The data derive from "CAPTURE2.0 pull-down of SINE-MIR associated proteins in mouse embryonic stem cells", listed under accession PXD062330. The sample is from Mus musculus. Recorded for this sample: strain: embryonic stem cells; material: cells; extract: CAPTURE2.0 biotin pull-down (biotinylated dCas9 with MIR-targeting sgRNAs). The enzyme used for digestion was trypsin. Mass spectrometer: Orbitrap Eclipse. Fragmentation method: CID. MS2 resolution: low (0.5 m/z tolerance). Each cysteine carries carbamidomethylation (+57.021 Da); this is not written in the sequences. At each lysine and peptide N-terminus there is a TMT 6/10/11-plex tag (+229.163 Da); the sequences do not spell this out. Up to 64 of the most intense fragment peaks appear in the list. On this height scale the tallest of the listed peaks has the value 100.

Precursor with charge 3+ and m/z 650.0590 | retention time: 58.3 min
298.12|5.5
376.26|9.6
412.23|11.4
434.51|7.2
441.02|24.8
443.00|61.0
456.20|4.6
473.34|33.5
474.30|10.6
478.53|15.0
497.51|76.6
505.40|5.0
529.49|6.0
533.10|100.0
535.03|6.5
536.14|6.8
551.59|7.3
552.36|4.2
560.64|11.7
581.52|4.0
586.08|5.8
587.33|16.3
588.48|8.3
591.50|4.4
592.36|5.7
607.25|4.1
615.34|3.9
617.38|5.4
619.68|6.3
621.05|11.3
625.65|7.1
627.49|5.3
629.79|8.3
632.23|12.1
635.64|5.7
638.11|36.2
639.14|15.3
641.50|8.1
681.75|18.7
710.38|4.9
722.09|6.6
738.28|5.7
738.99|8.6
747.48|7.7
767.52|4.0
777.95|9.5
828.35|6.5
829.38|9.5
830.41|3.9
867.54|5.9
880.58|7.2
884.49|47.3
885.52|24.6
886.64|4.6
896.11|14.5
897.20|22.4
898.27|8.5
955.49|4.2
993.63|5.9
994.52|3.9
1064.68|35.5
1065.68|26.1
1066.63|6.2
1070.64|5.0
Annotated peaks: 376.26 y1, 473.34 y2, 587.33 y3, 884.49 y6, 443.00 y6 2+, 955.49 y7, 478.53 y7 2+, 535.03 y8 2+, 591.50 y9 2+, 710.38 b5, 767.52 b6, 880.58 b7, 441.02 b7 2+, 993.63 b8, 497.51 b8 2+, 1064.68 b9, 533.10 b9 2+, 581.52 b10 2+, 681.75 b12 2+, 777.95 b14-H2O 2+, 474.30 y2 isotope, 588.48 y3 isotope, 885.52 y6 isotope, 994.52 b8 isotope, 1065.68 b9 isotope
Top hit: NVAPVGILAPEANPK
Confidence: high
Calculated mass: 1947.1559 Da
Backbone bonds with an ion: 9 of 14
Source protein: Transcription factor 20 (Tcf20, Q9EPQ8)
Residues: 1524-1538
Observed mass: 1947.155 Da